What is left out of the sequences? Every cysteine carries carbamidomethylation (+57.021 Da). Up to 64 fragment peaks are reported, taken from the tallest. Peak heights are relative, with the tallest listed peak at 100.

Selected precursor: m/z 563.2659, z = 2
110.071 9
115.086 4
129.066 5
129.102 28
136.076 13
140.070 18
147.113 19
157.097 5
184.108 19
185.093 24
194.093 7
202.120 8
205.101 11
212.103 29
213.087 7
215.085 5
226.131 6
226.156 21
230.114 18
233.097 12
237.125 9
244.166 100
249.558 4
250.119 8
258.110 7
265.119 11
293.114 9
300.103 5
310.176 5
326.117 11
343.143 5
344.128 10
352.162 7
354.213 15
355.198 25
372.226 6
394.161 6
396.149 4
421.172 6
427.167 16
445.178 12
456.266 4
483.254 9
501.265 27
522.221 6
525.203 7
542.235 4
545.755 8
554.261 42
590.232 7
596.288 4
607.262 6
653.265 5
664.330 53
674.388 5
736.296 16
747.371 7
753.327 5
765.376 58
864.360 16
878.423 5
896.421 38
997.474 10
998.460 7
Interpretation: QTMTYEQPK - 99%
PTMs: none
Elemental formula: C48H76N12O17S
Intensity explained: 77%
Bond coverage: 8 of 8
Species: Homo sapiens
Order not fixed by the main ion series: none
Peak labels: y1 = 147.113, y2 = 244.166, y3 = 372.226, y4 = 501.265, y5 = 664.330, y6 = 765.376, y7 = 896.421, y8 = 997.474, b2 = 230.114, y1-H2O = 129.102, y2-H2O = 226.156, y3-H2O = 354.213, y3-NH3 = 355.198, y4-H2O = 483.254, y6-H2O = 747.371, y7-H2O = 878.423, b2-H2O = 212.103, b2-NH3 = 213.087, b3-H2O = 343.143, b3-NH3 = 344.128, b4-NH3 = 445.178, b5-H2O = 607.262, b6-H2O = 736.296, b7-H2O = 864.360, a2 = 202.120, prec-H2O^2+ = 554.261, int. TM-CO = 205.101, int. TM-H2O = 215.085, int. TM = 233.097, int. TY-CO = 237.125, int. EQ = 258.110, int. TY = 265.119, int. YE = 293.114, int. TYE = 394.161, int. YEQ = 421.172, int. TYEQ = 522.221, int. MTYE = 525.203, imm Y = 136.076

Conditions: Sample origin: Homo sapiens. The sample: material: hemodialysis membrane eluate; clinical group: end stage renal disease; treatment: hemodialysis; extract: chaotropic buffer elution; time: day 5; method: Orbitrap Exploris 480 with FAIMS. The digest was prepared with trypsin. The technique used to fragment the peptides was HCD.